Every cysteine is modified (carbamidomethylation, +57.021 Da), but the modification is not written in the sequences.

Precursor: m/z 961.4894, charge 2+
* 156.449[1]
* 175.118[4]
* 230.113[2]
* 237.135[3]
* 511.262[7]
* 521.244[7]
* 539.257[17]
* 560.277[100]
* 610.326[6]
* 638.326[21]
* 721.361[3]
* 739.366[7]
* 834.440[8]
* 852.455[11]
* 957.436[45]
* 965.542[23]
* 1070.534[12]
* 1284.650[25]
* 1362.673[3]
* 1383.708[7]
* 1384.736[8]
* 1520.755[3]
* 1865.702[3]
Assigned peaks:
  175.118 y1 +R
  560.277 y6
  957.436 y11
  1070.534 y12 +I
  1284.650 y14 +TL
  1383.708 y15 +V
  230.113 b3 +TGA
  539.257 b6 +TAH
  638.326 b7 +V
  739.366 b8 +T
  852.455 b9 +L
  965.542 b10 +I
  521.244 b6-H2O
  721.361 b8-H2O
  834.440 b9-H2O
  511.262 a6
  610.326 a7
  237.135 int(HV)
What it could be:
1) TGATAHVTLIPAGGDPGSGSR, probability 90%
Formula: C80H132N26O29; Calculated mass: 1920.9654 Da; Backbone bonds with an ion: 8 of 20; Observed mass: 1920.964 Da; Residues the ladder does not order: T1-A3, T4-H6, P11-D15, P16-S20

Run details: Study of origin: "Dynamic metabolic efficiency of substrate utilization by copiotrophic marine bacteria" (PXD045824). The study covers Alteromonas macleodii and Ruegeria pomeroyi DSS-3. Recorded for this sample: strain: DSS-3; material: cells; medium: acetate. Digested with trypsin. Measured on Orbitrap Fusion.